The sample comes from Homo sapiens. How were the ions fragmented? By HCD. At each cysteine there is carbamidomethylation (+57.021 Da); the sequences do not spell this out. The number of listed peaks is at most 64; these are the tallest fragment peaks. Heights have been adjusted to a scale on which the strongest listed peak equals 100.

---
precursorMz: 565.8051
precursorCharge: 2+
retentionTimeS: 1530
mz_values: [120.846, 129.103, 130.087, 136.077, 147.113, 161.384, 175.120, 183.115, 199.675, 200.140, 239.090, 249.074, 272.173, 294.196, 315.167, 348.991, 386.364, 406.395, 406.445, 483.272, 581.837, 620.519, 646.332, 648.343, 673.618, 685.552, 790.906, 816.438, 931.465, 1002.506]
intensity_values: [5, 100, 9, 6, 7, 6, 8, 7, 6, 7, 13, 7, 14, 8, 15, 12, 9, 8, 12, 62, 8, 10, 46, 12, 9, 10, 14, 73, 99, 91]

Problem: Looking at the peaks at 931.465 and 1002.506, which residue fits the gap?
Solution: The spacing comes out at 71.041. That corresponds to alanine (A), residue mass 71.037.

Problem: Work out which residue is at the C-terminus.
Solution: The residue is arginine (R).

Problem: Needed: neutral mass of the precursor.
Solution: 1129.596 Da, obtained as 2 × (m/z − 1.00728).

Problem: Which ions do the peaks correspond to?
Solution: 136.077 (imm Y) | 175.120 (y1) | 183.115 (b2-NH3) | 200.140 (b2) | 272.173 (y2) | 315.167 (b3) | 483.272 (y4) | 646.332 (y5) | 648.343 (b6) | 816.438 (y7) | 931.465 (y8) | 1002.506 (y9)

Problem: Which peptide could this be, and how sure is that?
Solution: KADGLYPNPR (0.99)

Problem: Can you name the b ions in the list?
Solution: b2, b3 and b6.

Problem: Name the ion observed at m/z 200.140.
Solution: At m/z 200.140 the ion is b2, which denotes the first 2 residues (KA), charge 1+.